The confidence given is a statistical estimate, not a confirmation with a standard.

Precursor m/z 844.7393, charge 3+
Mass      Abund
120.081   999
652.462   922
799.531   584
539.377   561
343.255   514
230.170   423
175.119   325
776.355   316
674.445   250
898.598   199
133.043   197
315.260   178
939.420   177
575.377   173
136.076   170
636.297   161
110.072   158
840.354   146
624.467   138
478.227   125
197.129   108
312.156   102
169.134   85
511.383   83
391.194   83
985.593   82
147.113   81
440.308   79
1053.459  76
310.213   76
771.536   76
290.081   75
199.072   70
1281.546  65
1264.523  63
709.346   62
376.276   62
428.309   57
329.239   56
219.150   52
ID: [TMT6plex]-LPVIFVC[Carbamidomethyl]ENNNYGM[Oxidation]GTSSER
Certainty: 0.99
Molecular formula: C105[13C]4H171N28[15N]O36S2; Calculated mass: 2531.1987 Da; Observed mass: 2531.196 Da; Residues the ladder does not order: C7-Y12, G13-M14, G15-T16, S18-E19
Fragment annotation:
120.081  immonium F
133.043  immonium C(cam)
136.076  immonium Y
169.134  internal PV-CO
175.119  y1
197.129  internal PV
230.170  whole tag
290.081  internal C[Carbamidomethyl]E
310.213  internal PVI
315.260  a1
343.255  b1
391.194  y3
440.308  b2
478.227  y4
511.383  a3
539.377  b3
624.467  a4
636.297  y6
652.462  b4
771.536  a5
776.355  y8-CH4SO
799.531  b5
840.354  y8
898.598  b6
939.420  y9-CH4SO
1053.459  y10-CH4SO
1281.546  y12-CH4SO

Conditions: The sample derives from Drosophila melanogaster. Proteins were proteolysed with trypsin. Fragmentation by HCD.